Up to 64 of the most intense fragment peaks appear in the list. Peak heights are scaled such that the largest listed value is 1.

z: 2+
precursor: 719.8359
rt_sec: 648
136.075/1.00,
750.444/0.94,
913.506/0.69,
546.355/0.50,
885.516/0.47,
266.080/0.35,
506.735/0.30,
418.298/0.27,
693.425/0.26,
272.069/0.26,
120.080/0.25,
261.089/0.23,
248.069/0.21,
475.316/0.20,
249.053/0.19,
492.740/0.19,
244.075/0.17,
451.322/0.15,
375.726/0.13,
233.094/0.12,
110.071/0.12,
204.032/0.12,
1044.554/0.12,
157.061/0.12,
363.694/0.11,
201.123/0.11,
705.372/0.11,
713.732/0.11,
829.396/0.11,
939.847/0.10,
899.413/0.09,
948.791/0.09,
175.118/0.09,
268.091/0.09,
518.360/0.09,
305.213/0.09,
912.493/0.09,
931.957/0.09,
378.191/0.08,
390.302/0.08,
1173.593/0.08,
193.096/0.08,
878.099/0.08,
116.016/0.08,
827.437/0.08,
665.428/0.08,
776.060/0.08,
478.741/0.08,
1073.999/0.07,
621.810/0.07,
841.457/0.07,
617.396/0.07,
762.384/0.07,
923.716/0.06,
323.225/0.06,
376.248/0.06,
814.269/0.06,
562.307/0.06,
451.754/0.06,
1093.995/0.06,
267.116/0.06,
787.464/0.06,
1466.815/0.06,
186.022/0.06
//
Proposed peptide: (tmtpro)-IGAFGYMEC(cam)S
Confidence: 99%
Other contenders: n/a
Modified residues: a TMTpro tag on the N-terminus and carbamidomethylation on C9
Error: -1.4 ppm
Cleavages seen: 8 of 9
Taxon: Homo sapiens
Precursor neutral mass: 1437.657 Da
Stretches of unproven order: C9-S10
Fragment annotation:
  266.080 y2 +C(cam)S
  418.298 b1 +(tmtpro)-I
  475.316 b2 +G
  546.355 b3 +A
  693.425 b4 +F
  750.444 b5 +G
  913.506 b6 +Y
  1044.554 b7 +M
  1173.593 b8 +E
  248.069 y2-H2O
  390.302 a1
  518.360 a3
  665.428 a4
  885.516 a6
  233.094 internal ME-CO
  261.089 internal ME
  120.080 F immonium
  136.075 Y immonium
  305.213 whole tag

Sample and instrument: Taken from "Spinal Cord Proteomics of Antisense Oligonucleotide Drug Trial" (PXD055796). Organism(s): Homo sapiens. Experimental condition: run type: fraction series; material: spinal cord tissue; extract: high-pH reversed-phase peptide fraction; fraction: 87. Protease for the digest: trypsin. Precursors were fragmented using HCD; instrument: Orbitrap Astral.